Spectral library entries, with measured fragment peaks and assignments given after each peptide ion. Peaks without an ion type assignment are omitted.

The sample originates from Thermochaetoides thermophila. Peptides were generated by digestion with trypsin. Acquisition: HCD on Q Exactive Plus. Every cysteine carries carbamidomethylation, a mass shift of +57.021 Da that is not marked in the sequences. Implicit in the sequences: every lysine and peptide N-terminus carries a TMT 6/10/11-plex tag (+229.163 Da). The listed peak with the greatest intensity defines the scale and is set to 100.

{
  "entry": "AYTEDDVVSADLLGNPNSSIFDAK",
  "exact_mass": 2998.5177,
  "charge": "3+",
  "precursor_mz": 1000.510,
  "data": {"212.103": [10, "int. NP"],"230.170": [15, "whole tag"],"274.103": [18, "int. SAD"],"299.134": [8, "int. PNS"],"373.171": [10, "int. VSAD"],"376.275": [26, "y1"],"447.311": [43, "y2"],"562.338": [26, "y3"],"604.329": [9, "y9^2"],"694.359": [9, "b4"],"709.407": [59, "y4"],"809.386": [15, "b5"],"822.491": [16, "y5"],"909.523": [20, "y6"],"924.413": [100, "b6"],"996.557": [17, "y7"],"1023.481": [91, "b7"],"1110.598": [10, "y8"],"1122.550": [50, "b8"],"1190.630": [6, "y9-17"],"1191.567": [6, "b9-18"],"1207.650": [66, "y9"],"1280.617": [6, "b10"],"1321.689": [7, "y10"],"1361.681": [7, "y11-17"],"1378.716": [24, "y11"],"1395.647": [31, "b11"],"1508.725": [11, "b12"]}
}
How sure: almost certain

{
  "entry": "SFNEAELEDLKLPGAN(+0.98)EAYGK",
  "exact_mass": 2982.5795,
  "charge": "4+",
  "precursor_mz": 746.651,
  "data": {"136.075": [30, "immonium Y"],"230.170": [50, "whole tag"],"376.274": [31, "y1"],"433.296": [95, "y2"],"568.791": [19, "y9^2"],"586.374": [23, "int. DLK"],"596.359": [47, "y3"],"667.396": [46, "y4"],"707.354": [46, "b4"],"715.418": [18, "int. EDLK"],"778.390": [38, "b5"],"796.437": [22, "y5"],"803.963": [21, "y11^2"],"867.968": [78, "b11^2"],"907.433": [100, "b6"],"918.019": [18, "y13^2"],"924.508": [58, "b12^2"],"982.546": [19, "y14^2"],"1136.576": [49, "y9"],"1264.584": [25, "b9"]}
}
How sure: almost certain